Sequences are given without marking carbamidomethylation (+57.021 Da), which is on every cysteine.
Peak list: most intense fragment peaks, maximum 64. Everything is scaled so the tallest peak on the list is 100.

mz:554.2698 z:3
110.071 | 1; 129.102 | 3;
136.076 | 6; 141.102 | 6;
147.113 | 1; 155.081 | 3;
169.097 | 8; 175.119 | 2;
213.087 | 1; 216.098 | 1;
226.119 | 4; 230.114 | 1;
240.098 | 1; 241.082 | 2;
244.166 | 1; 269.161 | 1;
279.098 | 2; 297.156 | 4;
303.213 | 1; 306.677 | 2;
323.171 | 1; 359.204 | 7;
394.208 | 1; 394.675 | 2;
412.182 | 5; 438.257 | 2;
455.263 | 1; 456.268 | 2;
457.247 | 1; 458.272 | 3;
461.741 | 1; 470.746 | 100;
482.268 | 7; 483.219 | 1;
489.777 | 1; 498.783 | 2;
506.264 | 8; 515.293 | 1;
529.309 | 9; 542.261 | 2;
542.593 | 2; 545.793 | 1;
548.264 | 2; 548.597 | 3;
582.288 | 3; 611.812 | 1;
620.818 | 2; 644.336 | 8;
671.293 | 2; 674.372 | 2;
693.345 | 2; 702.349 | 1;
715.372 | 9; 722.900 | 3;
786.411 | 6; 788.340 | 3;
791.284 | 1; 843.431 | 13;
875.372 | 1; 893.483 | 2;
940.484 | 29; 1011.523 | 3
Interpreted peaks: 147.11: y1; 303.21: y2; 456.27: y3; 455.26: y8^2+; 498.78: y9^2+; 620.82: y11^2+; 702.35: y12^2+; 129.10: y1-18; 438.26: y3-18; 489.78: y9-18^2+; 611.81: y11-18^2+; 693.35: y12-18^2+; 240.10: b2-18; 241.08: b2-17; 791.28: b7-18; 230.11: a2; 548.26: parent-18^3+; 548.60: parent-17^3+; 110.07: immonium H; 136.08: immonium Y
Candidate: QEYDESGPSIVH(+15.99)RK (40%)
Precursor neutral mass: 1659.788 Da

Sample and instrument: The specimen is from Mus musculus. The sample: strain: Min6; material: pancreatic beta cell line cells; treatment: anti-Flag pull-down; extract: Flag immunoprecipitation eluate. The peptides result from digestion with trypsin. The mass spectrometer used was Orbitrap Fusion Lumos, with HCD as the fragmentation method.